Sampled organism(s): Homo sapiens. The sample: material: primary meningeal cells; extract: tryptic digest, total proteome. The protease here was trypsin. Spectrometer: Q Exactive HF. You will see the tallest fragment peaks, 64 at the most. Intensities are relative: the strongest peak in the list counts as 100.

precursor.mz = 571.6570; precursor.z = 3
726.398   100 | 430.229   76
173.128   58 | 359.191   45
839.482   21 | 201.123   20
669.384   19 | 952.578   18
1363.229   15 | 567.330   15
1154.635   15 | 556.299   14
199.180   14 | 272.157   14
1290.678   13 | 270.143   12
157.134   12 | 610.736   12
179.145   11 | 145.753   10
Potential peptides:
1. LSSSLAAMLIGILHMR (90%)
Monoisotopic mass: 1711.9477 Da | Mass error: +0.8 ppm | Matched intensity: 66% | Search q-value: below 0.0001 | Protein match: Testis-expressed protein 10 (TEX10, Q9NXF1) | Neutral mass: 1711.949 Da | Stretches of unproven order: L1-S2, S3-A6, A7-M8, L13-R16
What each peak is:
* 173.128 = a2
* 201.123 = b2
* 270.143 = b3-H2O
* 272.157 = internal SLA
* 359.191 = internal SSLA
* 556.299 = y4
* 669.384 = y5
* 726.398 = y6
* 839.482 = y7
* 952.578 = y8
* 1154.635 = y10